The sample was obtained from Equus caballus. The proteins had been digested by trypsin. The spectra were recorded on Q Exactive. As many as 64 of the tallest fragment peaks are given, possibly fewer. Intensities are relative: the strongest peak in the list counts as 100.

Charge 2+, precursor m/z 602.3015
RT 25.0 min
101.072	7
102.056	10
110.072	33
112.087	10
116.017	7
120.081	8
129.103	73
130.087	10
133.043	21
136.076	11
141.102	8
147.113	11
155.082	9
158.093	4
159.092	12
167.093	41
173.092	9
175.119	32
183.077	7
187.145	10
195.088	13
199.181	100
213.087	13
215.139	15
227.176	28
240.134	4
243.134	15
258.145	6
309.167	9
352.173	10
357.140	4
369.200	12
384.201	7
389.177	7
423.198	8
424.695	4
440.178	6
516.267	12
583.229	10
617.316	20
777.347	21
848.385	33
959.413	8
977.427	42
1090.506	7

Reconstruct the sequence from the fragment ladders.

The precursor sits at m/z 602.3015 with charge 2+, so the neutral mass is 1202.588 Da.

y ladder, read from the C-terminal end, beginning with water plus a proton (19.018):
y1 175.119: +156.101 = R
y2 369.200: +194.081 = H(+57.02)
y3 516.267: +147.067 = F
y4 617.316: +101.049 = T
y5 777.347: +160.031 = C(+57.02)
y6 848.385: +71.038 = A
y7 977.427: +129.042 = E
y8 1090.506: +113.079 = L/I
Final y -> MH+: 113.09 = L/I

For the matched peptide, LLEAC[Carbamidomethyl]TFH[Carbamidomethyl]R, the calculated mass is 1202.587 Da. Note that the steps do not separate L from I.

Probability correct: 0.90
Peak identities: 102.06: E immonium, 110.07: H immonium, 112.09: R-NH3 immonium, 120.08: F immonium, 133.04: C(cam) immonium, 158.09: y1-NH3, 175.12: y1, 199.18: a2, 215.14: int. LE-CO, 227.18: b2, 243.13: int. LE, 352.17: y2-NH3, 369.20: y2, 389.18: y5^2, 424.70: y6^2, 516.27: y3, 617.32: y4, 777.35: y5, 848.39: y6, 959.41: y7-H2O, 977.43: y7, 1090.51: y8